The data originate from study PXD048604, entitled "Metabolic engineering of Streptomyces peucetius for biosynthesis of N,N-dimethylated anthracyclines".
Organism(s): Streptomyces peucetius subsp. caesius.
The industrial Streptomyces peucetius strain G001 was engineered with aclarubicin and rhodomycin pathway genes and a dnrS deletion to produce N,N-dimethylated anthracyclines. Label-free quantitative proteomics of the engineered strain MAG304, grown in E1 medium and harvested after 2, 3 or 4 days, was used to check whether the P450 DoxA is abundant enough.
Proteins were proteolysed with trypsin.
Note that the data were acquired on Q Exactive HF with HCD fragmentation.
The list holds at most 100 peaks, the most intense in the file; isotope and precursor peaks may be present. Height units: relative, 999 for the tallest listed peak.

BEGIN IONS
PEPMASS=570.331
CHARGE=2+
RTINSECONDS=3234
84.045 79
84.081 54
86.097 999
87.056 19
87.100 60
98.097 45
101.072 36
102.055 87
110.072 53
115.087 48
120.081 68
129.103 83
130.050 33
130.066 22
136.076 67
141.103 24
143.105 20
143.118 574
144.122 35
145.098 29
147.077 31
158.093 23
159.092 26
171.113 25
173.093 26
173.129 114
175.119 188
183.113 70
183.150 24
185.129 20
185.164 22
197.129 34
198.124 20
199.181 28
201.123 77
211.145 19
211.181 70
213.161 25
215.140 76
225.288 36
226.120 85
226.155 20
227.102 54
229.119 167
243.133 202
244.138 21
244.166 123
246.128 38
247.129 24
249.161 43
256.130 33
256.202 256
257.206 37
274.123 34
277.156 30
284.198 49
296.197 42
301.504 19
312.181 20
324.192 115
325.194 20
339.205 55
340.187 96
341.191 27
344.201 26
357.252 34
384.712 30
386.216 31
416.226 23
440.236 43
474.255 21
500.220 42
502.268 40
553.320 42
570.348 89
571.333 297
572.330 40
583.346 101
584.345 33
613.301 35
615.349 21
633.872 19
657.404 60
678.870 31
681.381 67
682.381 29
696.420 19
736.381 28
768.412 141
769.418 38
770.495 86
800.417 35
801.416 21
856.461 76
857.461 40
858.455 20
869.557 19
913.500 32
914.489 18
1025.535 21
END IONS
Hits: {"(cam)-LIC(cam)LPELPK": "low"}
Measured neutral mass: 1138.647 Da
Ions assigned:
244.166  y2 +PK
357.252  y3 +L
583.346  y5 +PE
856.461  y7 +C(cam)L
171.113  b1 +(cam)-L
284.198  b2 +I
129.103  y1-H2O
226.155  y2-H2O
143.118  a1
256.202  a2
340.187  internal-LPE
500.220  internal-C(cam)LPE
84.045  immonium E-H2O
84.081  immonium K-NH3
86.097  immonium L/I
102.055  immonium E
87.100  immonium L/I 13C
144.122  a1 13C
257.206  a2 13C
341.191  internal-LPE 13C
584.345  y5 13C
857.461  y7 13C